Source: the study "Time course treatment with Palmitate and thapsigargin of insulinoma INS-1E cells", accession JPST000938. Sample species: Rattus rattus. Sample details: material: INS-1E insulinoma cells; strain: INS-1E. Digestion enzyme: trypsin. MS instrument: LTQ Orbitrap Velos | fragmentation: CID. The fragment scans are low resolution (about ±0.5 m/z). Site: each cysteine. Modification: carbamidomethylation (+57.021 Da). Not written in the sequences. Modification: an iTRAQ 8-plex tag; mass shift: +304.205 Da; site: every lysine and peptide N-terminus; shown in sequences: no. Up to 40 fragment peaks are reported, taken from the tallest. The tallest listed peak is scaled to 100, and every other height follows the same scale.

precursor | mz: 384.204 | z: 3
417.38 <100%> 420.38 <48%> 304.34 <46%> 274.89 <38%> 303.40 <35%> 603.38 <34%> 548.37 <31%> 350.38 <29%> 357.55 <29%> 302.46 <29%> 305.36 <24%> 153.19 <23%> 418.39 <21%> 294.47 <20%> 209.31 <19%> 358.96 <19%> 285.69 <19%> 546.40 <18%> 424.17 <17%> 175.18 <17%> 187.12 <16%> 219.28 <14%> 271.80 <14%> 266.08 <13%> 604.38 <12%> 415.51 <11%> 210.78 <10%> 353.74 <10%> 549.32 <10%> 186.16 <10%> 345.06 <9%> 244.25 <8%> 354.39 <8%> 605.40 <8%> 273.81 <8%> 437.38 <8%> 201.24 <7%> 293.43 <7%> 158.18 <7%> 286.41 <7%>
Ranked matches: {"DQGELER": "near certain, 99%"}
Calculated mass: 1149.5933 Da
Backbone bonds with an ion: 6 of 6
Measured neutral mass: 1149.590 Da
Identified fragments: 158.18 is y1-NH3; 175.18 is y1; 209.31 is y3^2; 273.81 is y4^2; 274.89 is b2^2; 293.43 is y5-H2O^2; 302.46 is y5^2; 303.40 is b3^2; 304.34 is y2; 358.96 is b4-H2O^2; 415.51 is b5-H2O^2; 417.38 is y3; 418.39 is y3 isotope; 420.38 is b1; 546.40 is y4; 548.37 is b2; 549.32 is b2 isotope; 603.38 is y5; 604.38 is y5 isotope